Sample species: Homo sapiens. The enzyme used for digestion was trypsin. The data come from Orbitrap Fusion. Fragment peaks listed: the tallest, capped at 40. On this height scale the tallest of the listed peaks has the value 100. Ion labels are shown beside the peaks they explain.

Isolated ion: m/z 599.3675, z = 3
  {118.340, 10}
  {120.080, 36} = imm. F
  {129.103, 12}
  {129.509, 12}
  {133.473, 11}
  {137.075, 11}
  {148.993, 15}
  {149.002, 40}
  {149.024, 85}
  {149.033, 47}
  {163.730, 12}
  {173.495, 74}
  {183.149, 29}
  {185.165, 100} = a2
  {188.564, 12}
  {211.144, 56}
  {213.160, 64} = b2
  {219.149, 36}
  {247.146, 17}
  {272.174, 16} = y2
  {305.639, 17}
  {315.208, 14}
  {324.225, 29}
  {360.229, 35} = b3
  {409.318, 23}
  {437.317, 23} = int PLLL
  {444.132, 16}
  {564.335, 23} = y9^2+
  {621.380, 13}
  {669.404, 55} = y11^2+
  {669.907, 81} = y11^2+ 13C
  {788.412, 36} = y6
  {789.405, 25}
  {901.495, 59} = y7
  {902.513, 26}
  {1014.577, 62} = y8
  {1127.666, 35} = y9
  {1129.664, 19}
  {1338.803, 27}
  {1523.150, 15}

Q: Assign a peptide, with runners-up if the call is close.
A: LVFVPLLLLC(cm)NIKPR (confidence 99%)

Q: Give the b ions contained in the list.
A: b2 and b3.

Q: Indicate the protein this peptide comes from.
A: Equilibrative nucleoside transporter 1 (SLC29A1, Q99808), residues 369 to 383.

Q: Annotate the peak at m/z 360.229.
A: The peak at m/z 360.229 belongs to b3, i.e. the first 3 residues (LVF), charge 1+.